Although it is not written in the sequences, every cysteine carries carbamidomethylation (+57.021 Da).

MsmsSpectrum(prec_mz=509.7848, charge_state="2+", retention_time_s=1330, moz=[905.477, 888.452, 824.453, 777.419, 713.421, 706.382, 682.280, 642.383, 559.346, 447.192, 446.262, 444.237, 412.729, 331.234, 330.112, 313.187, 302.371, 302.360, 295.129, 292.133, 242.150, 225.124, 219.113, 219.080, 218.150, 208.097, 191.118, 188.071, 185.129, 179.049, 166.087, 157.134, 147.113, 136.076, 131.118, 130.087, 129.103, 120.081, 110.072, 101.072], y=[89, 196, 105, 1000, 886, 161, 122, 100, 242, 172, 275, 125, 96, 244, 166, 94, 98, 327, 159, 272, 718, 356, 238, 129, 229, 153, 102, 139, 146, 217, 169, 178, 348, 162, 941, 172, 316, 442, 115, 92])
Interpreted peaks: {"y1 +K": 147.113, "y2 +A": 218.150, "y3 +L": 331.234, "y4 +D": 446.262, "y5 +I": 559.346, "y6 +M(ox)": 706.382, "y7 +A": 777.419, "y8 +Q": 905.477, "b2 +LQ": 242.150, "b3 +A": 313.187, "y1-H2O": 129.103, "y1-NH3": 130.087, "y6-CH4SO": 642.383, "y7-CH4SO": 713.421, "y8-NH3": 888.452, "y8-H2O^2": 444.237, "b2-NH3": 225.124, "internal-LA-CO": 157.134, "internal-LA": 185.129, "internal-AM(ox)": 219.080, "internal-AM(ox)ID": 447.192, "imm Q": 101.072}
Proposed peptide: LQAM(ox)IDLAK
Confidence in the match: 99%
Alternatives: none in contention
Mods: oxidation on M4
Chemical formula: C44H79N11O14S
Theoretical neutral mass: 1017.5529 Da
Mass error: +2.1 ppm
Matched intensity: 61%
Peptide ends: one end was not made by the enzyme
Residues whose order the peaks leave open: none

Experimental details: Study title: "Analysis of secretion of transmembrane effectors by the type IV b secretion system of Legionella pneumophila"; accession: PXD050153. This one is from Legionella pneumophila. The proteins underwent trypsin digestion. Fragment spectra were generated by HCD and measured on Q Exactive.